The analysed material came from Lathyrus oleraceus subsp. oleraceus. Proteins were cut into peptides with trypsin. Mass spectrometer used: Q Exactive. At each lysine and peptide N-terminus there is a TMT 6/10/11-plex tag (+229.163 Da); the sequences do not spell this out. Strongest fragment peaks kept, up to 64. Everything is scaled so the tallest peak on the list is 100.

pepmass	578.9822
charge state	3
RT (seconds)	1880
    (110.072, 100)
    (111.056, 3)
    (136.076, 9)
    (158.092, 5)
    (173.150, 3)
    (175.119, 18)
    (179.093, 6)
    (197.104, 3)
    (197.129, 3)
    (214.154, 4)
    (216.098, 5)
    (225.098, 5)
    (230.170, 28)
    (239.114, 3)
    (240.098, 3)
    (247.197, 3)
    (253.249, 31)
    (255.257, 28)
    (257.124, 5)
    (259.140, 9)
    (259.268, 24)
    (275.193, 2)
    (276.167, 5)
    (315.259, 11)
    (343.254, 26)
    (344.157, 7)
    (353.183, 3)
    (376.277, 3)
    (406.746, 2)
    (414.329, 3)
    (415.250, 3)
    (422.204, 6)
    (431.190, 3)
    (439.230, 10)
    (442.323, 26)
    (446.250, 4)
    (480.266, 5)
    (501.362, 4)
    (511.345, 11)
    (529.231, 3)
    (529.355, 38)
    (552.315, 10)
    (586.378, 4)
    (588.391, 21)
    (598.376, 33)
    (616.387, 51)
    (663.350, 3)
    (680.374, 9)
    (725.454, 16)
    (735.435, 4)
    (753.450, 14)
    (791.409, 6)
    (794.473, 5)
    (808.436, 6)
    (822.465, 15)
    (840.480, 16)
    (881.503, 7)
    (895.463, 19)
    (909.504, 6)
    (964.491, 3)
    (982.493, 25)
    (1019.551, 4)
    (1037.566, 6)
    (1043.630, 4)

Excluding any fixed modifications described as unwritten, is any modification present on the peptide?
No, none to report.

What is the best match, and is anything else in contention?
* LVSSHSSQQIYTR (confidence 0.99)

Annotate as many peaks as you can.
Imm-H: 110.072
Imm-Y: 136.076
y1-NH3: 158.092
y1: 175.119
SH-CO internal: 197.104
SQ internal: 216.098
SH internal: 225.098
whole tag: 230.170
QQ internal: 257.124
y2-NH3: 259.140
y2: 276.167
a1: 315.259
b1: 343.254
SQQ internal: 344.157
a2: 414.329
y3-NH3: 422.204
SSQQ internal: 431.190
y3: 439.230
b2: 442.323
a3: 501.362
b3-H2O: 511.345
b3: 529.355
y4: 552.315
a4: 588.391
b4-H2O: 598.376
b4: 616.387
y5-NH3: 663.350
y5: 680.374
a5: 725.454
b5-H2O: 735.435
b5: 753.450
y6-NH3: 791.409
y6: 808.436
b6-H2O: 822.465
b6: 840.480
y7: 895.463
b7-H2O: 909.504
y8-H2O: 964.491
y8: 982.493
b8-H2O: 1037.566